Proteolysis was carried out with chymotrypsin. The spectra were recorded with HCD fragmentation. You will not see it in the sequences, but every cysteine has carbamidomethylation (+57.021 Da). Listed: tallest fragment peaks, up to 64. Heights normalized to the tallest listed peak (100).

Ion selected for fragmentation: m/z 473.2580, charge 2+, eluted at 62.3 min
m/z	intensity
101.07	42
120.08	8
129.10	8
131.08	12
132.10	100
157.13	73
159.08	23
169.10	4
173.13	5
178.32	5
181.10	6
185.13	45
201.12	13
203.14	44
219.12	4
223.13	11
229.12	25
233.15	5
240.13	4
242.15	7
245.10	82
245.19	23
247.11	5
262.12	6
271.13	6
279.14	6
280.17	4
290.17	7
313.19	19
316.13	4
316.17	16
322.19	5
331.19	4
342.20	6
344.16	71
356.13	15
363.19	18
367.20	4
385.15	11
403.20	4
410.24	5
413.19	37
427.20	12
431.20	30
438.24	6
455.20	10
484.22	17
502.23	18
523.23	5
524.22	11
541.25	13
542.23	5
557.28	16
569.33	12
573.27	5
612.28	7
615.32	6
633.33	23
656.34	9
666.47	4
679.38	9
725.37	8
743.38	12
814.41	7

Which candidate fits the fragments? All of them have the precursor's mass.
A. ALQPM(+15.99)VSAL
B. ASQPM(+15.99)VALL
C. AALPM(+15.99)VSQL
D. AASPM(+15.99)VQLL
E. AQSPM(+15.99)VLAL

A, that is, ALQPM(+15.99)VSAL. How many b and y ions match? 11 for A, 4 for B, 2 for C, 4 for D and 4 for E.

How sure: firm, 99%
Annotated peaks: 132.10 is y1, 203.14 is y2, 290.17 is y3, 633.33 is y6, 185.13 is b2, 313.19 is b3, 410.24 is b4, 557.28 is b5, 656.34 is b6, 743.38 is b7, 814.41 is b8, 569.33 is y6-CH4SO, 615.32 is y6-H2O, 679.38 is b7-CH4SO, 725.37 is b7-H2O, 157.13 is a2, 344.16 is int. PM(+15.99)V, 431.20 is int. PM(+15.99)VS, 502.23 is int. PM(+15.99)VSA, 101.07 is imm(Q)